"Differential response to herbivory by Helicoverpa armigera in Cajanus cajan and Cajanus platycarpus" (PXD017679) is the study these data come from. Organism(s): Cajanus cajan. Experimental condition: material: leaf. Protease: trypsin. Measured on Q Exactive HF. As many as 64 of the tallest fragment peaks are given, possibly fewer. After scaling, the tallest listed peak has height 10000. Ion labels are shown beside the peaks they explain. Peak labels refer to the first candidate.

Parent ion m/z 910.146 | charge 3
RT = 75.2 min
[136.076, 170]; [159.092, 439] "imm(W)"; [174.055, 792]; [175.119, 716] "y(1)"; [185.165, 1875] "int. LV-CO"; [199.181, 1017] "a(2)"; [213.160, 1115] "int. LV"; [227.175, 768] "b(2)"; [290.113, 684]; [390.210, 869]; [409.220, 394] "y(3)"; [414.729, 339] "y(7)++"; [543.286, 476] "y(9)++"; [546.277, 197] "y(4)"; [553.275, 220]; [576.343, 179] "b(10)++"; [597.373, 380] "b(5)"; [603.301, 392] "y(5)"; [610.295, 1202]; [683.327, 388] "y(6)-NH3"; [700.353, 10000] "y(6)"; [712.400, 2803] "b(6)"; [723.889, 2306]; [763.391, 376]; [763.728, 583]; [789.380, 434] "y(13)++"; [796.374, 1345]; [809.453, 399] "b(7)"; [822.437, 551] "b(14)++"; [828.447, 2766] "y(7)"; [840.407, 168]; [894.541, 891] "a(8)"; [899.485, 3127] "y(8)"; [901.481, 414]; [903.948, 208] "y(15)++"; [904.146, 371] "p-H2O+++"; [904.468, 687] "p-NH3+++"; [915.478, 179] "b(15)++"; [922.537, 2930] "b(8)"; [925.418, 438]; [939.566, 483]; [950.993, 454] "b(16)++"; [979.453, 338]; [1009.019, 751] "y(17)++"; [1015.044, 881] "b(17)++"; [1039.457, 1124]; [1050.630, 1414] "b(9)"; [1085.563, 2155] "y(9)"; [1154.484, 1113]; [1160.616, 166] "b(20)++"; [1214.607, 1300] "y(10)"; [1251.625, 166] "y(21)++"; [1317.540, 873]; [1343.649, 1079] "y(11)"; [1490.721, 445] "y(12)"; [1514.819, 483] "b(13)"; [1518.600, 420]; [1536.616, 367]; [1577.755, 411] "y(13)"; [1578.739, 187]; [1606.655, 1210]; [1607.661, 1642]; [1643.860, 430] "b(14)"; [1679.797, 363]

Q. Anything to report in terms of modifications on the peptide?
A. None.

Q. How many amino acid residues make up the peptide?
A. 23 residues.

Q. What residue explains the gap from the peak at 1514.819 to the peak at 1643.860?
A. Gap 129.041: glutamate (E), residue mass 129.043.

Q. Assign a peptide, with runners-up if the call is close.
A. {"ILVDRDPIKTSFEEWAKPGHFSR": "confident, 99%"}

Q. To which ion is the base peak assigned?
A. At m/z 700.353 the ion is y(6), which denotes the last 6 residues (PGHFSR), charge 1+.